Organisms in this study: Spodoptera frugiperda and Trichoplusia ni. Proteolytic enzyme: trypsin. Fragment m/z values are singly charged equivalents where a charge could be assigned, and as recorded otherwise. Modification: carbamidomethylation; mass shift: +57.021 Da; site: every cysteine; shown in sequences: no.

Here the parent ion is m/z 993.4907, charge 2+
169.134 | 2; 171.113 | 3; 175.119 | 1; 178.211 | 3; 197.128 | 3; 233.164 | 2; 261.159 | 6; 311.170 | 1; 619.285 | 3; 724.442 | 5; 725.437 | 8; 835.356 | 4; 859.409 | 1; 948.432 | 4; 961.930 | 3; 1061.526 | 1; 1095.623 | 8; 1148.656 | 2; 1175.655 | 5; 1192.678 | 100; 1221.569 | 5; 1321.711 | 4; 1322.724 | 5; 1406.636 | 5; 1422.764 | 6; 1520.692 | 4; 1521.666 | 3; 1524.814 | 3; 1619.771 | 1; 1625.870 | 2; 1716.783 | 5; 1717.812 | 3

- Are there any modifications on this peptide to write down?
  No modifications to list.

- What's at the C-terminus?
  It is arginine (R).

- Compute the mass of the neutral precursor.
  Computed: 1984.967 Da. Method: (m/z − 1.00728) × 2.

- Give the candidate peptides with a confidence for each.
  AVVPVNGQCLITDEEWR
P(correct): 99%
Alternatives: none

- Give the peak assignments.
  1716.783: y14 | 1406.636: y11 | 1221.569: y9 | 1520.692: y12 | 835.356: y6 | 948.432: y7 | 171.113: b2 | 619.285: y4 | 175.119: y1 | 1061.526: y8 | 1619.771: y13

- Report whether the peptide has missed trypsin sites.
  No, none.